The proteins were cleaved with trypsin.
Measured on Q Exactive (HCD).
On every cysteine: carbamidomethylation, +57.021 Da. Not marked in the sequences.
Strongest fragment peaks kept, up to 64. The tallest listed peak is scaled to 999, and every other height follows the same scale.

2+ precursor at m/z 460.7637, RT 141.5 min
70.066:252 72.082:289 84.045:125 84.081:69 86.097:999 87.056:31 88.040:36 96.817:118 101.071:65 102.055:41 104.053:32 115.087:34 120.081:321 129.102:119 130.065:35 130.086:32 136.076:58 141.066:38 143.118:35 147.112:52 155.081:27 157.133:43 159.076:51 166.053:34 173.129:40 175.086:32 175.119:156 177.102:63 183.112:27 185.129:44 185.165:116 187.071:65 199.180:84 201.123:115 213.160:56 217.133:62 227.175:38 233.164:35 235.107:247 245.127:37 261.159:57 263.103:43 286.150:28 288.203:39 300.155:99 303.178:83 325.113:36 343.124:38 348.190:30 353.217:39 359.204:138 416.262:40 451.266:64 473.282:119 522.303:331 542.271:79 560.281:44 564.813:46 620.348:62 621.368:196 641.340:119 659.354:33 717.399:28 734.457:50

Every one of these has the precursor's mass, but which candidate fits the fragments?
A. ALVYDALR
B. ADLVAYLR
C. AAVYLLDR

Best fit: B
Matched b and y ions: 3 for A, 8 for B and 1 for C.

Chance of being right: 99%
Matched peaks:
mz,ion
72.082,imm(V)
86.097,imm(L/I)
88.040,imm(D)
136.076,imm(Y)
159.076,a2
175.119,y1
185.165,int. LV-CO
187.071,b2
213.160,int. LV
235.107,int. AY
288.203,y2
300.155,b3
348.190,int. AYL
451.266,y3
522.303,y4
621.368,y5
734.457,y6